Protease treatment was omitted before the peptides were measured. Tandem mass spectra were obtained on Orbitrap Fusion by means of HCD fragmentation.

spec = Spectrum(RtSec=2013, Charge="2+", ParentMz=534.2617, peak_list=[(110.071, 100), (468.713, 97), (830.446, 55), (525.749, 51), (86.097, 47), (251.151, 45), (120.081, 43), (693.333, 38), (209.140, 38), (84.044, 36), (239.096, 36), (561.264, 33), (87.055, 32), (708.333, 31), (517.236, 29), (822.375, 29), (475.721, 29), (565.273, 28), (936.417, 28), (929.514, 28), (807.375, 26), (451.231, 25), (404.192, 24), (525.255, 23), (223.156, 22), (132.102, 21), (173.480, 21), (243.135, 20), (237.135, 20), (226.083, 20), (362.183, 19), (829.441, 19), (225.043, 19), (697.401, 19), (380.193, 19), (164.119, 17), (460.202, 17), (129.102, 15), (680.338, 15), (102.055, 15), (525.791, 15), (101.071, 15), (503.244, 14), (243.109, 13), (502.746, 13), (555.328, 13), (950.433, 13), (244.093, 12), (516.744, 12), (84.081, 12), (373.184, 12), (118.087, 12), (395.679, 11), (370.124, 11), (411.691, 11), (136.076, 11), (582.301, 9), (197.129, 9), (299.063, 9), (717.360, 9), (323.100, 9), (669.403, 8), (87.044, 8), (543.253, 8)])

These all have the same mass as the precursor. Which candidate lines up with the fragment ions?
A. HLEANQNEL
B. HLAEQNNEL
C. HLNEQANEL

Answer: A

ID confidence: very high, 99%
Assigned peaks: 110.071 = imm(H), 468.713 = b8²⁺, 525.749 = precursor-NH3²⁺, 86.097 = imm(L/I), 251.151 = b2, 693.333 = b6, 84.044 = imm(E-H2O), 87.055 = imm(N), 565.273 = b5, 936.417 = b8, 807.375 = b7, 451.231 = b4, 404.192 = b7²⁺, 525.255 = precursor-H2O²⁺, 223.156 = a2, 132.102 = y1, 243.135 = y2-H2O, 226.083 = int. NE-H2O, 362.183 = b3-H2O, 380.193 = b3, 460.202 = b8-NH3²⁺, 102.055 = imm(E), 101.071 = imm(Q), 503.244 = y4, 243.109 = int. NQ, 244.093 = int. NE, 395.679 = b7-NH3²⁺